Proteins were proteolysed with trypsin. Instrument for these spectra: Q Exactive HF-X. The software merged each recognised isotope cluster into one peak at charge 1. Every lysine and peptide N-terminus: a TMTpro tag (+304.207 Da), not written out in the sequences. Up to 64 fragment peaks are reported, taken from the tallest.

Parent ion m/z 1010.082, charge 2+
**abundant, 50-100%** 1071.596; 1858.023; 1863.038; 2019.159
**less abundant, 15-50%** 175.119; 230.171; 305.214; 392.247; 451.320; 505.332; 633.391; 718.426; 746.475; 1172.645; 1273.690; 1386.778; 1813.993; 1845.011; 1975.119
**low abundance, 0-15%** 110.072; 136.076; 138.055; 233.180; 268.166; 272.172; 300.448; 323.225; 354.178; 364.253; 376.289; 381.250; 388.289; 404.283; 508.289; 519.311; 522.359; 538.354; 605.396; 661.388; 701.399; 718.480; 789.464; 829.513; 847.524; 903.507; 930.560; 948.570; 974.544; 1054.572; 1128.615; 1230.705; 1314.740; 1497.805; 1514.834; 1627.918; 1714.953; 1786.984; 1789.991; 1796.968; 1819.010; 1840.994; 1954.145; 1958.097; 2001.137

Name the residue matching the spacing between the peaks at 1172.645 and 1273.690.
The peaks are 101.045 apart, matching threonine (T) with residue mass 101.048.

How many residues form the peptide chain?
16 residues long.

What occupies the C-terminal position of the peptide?
R (arginine).

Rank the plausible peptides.
SLQLTTPANAPIGLYR, probability 0.99

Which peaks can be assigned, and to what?
immonium Y = 136.08, y1 = 175.12, int PIG = 268.17, intact tag = 305.21, int PANA = 354.18, a1 = 364.25, int PIGL = 381.25, b1 = 392.25, b2 = 505.33, y4 = 508.29, a3 = 605.40, b3 = 633.39, y6-NH3 = 701.40, y6 = 718.43, a4 = 718.48, b4 = 746.48, y7 = 789.46, b5-H2O = 829.51, b5 = 847.52, y8 = 903.51, b6-H2O = 930.56, b6 = 948.57, y9 = 974.54, y10-NH3 = 1054.57, y10 = 1071.60, y11 = 1172.65, b9 = 1230.71, y12 = 1273.69, y13 = 1386.78, y14-NH3 = 1497.81, y14 = 1514.83, y15 = 1627.92, precursor = 2019.16

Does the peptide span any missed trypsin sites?
It has none.

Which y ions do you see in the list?
y1, y4, y6, y7, y8, y9, y10, y11, y12, y13, y14 and y15.

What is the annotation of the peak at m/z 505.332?
The peak at m/z 505.332 is assigned to b2, which represents the first 2 residues (SL), charge 1+.